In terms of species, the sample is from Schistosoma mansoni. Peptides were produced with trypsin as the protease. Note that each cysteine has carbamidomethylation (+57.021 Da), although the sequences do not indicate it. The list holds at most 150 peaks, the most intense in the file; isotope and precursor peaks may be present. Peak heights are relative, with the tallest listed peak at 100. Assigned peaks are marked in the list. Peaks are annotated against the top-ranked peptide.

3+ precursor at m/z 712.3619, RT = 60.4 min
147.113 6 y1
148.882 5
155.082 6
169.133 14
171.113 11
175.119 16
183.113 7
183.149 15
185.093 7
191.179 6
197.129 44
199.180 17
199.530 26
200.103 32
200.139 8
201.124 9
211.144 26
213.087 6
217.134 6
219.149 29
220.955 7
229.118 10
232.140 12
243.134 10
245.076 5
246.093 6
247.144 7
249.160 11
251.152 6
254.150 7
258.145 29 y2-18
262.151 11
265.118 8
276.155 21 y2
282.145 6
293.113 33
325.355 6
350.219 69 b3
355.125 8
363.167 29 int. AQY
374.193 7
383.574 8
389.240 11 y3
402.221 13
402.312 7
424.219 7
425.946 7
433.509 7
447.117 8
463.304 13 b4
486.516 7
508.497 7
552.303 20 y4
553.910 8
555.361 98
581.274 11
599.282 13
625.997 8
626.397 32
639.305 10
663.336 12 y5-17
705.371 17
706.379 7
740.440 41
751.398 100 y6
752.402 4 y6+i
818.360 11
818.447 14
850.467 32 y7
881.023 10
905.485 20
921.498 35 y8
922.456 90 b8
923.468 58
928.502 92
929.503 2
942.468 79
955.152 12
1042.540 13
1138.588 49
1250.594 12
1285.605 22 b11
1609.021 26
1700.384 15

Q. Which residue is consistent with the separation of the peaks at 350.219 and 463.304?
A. It works out to 113.085, which fits leucine or isoleucine (L/I) (residue mass 113.084).

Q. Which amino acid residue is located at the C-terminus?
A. K = lysine.

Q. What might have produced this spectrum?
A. VIHITNDEYEAVAQYIEK (confident)

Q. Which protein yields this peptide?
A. DDRGK domain-containing protein 1 (G4VLV7), residues 252 to 269.

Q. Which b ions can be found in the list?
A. b3, b4, b8 and b11.